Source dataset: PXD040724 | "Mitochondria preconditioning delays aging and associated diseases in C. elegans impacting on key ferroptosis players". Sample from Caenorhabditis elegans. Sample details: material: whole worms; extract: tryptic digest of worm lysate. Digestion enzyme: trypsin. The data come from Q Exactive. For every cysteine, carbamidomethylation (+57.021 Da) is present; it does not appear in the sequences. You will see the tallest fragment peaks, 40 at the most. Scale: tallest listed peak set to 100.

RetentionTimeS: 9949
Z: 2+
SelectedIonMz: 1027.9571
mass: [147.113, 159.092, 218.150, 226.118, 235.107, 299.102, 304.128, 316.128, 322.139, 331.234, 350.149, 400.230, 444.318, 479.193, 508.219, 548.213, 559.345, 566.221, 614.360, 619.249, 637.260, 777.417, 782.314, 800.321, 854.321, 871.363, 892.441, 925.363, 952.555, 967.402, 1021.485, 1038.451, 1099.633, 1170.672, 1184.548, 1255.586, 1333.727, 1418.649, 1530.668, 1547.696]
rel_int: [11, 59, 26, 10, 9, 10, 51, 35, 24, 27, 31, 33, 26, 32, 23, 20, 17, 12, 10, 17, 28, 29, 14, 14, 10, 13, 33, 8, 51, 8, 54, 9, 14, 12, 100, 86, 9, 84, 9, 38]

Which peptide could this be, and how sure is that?
ASYWEYAYEDSMDLLAK, 0.99

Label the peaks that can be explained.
[(147.113, "y1"), (159.092, "immonium W"), (218.150, "y2"), (235.107, "internal-YA"), (304.128, "b3-H2O"), (316.128, "internal-WE"), (322.139, "b3"), (331.234, "y3"), (350.149, "internal-YW"), (444.318, "y4"), (479.193, "internal-YWE"), (508.219, "b4"), (559.345, "y5"), (566.221, "internal-SYWE"), (619.249, "b5-H2O"), (637.260, "b5"), (777.417, "y7"), (782.314, "b6-H2O"), (800.321, "b6"), (871.363, "b7"), (892.441, "y8"), (1021.485, "y9"), (1184.548, "y10"), (1255.586, "y11"), (1418.649, "y12"), (1530.668, "y13-NH3"), (1547.696, "y13")]